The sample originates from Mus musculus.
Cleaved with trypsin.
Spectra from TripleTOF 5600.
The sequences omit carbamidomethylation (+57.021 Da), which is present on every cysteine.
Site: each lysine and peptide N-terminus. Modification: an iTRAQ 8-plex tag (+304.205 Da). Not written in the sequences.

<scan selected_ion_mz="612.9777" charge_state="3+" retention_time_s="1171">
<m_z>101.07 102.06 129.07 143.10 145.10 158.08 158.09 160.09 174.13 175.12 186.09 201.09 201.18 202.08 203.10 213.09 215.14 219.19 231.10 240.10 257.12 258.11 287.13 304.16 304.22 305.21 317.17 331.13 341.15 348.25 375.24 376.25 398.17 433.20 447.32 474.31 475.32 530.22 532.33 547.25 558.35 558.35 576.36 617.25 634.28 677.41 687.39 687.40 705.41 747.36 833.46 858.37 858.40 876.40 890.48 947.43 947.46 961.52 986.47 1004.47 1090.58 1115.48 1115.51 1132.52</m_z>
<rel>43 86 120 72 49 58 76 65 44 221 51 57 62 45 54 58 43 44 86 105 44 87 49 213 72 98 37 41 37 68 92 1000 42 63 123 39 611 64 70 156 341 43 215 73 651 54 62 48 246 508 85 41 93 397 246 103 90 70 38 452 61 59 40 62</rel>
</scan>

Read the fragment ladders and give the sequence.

The precursor at m/z 612.9777 with charge 3+ has a neutral mass of 1835.911 Da.

Here is the y series, read from the C-terminus and starting from water plus a proton (19.018):
y1 175.12: +156.10 = R
y2 304.16: +129.04 = E
y3 433.20: +129.04 = E
y4 547.25: +114.05 = N
y5 634.28: +87.03 = S
y6 747.36: +113.08 = L/I
y7 876.40: +129.04 = E
y8 947.43: +71.03 = A
y9 1004.47: +57.04 = G
y10 1132.52: +128.05 = Q
Taking the last y ion from MH+ leaves 704.40 = a gap, left open

b ladder (N-terminus first), start = proton (1.007):
b1 376.25: +375.24 = A with the terminal +304.21
b2 475.32: +99.07 = V
b3 576.36: +101.04 = T
b4 705.41: +129.05 = E
b5 833.46: +128.05 = Q
b6 890.48: +57.02 = G
b7 961.52: +71.04 = A

The matching peptide is AVTEQGAELSNEER; 1835.917 Da is its calculated mass. The steps do not tell L from I, so the letters chosen there are not shown by the ladders.

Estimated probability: 99%
Peak identities: {"b1": 376.25, "y5": 634.28, "b2": 475.32, "y6": 747.36, "y9": 1004.47, "y7": 876.40, "b6": 890.48, "b4": 705.41, "y1": 175.12, "b3": 576.36, "y2": 304.16, "y4": 547.25, "a2": 447.32, "internal GA": 129.07, "internal EQ-H2O": 240.10, "y8": 947.43, "intact tag": 305.21, "y7-H2O": 858.40, "internal EQ": 258.11, "imm E": 102.06, "internal TE": 231.10, "b5": 833.46, "y1-NH3": 158.09, "y5-NH3": 617.25, "b7": 961.52, "a1": 348.25, "y4-NH3": 530.22, "y3": 433.20, "y10": 1132.52, "y10-NH3": 1115.48, "internal TE-H2O": 213.09, "internal AE": 201.09, "internal TE-CO": 203.10, "a4": 677.41, "internal QG": 186.09, "y2-NH3": 287.13, "b4-H2O": 687.40, "internal SN": 202.08, "imm Q": 101.07, "b3-H2O": 558.35}